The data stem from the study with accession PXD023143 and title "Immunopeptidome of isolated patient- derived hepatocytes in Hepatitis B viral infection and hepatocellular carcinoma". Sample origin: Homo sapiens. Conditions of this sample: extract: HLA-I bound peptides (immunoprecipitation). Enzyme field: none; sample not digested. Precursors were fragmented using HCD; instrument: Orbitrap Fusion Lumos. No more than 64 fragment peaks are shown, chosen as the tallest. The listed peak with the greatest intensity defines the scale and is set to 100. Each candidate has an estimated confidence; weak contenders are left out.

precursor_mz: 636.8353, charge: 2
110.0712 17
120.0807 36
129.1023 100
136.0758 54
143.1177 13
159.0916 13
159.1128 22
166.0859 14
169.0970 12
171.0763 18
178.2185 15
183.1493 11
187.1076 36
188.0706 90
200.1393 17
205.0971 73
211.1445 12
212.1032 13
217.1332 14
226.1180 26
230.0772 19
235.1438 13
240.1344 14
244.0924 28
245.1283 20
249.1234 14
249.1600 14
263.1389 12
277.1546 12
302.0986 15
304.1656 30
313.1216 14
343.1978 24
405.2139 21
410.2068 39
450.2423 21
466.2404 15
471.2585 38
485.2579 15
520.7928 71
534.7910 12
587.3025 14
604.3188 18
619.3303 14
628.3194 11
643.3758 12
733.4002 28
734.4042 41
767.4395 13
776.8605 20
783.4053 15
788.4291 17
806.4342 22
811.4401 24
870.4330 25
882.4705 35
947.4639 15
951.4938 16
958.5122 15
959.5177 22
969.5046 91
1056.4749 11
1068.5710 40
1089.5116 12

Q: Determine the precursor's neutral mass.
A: 1271.656 Da, from (m/z − 1.00728) × 2.

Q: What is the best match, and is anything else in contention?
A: VSAKEKYYVW (confident)

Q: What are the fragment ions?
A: [(205.0971, "y1+ +W"), (304.1656, "y2+ +V"), (587.3025, "y9++"), (187.1076, "b2+ +VS"), (643.3758, "b6+"), (806.4342, "b7+ +Y"), (969.5046, "b8+ +Y"), (485.2579, "b8++"), (1068.5710, "b9+ +V"), (534.7910, "b9++"), (169.0970, "b2-H2O+"), (240.1344, "b3-H2O+"), (788.4291, "b7-H2O+"), (951.4938, "b8-H2O+"), (159.1128, "a2+"), (628.3194, "precursor-NH3++"), (136.0758, "imm(Y)"), (159.0916, "imm(W)")]

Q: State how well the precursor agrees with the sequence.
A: The m/z calculates to 636.8348, so the error is +0.8 ppm.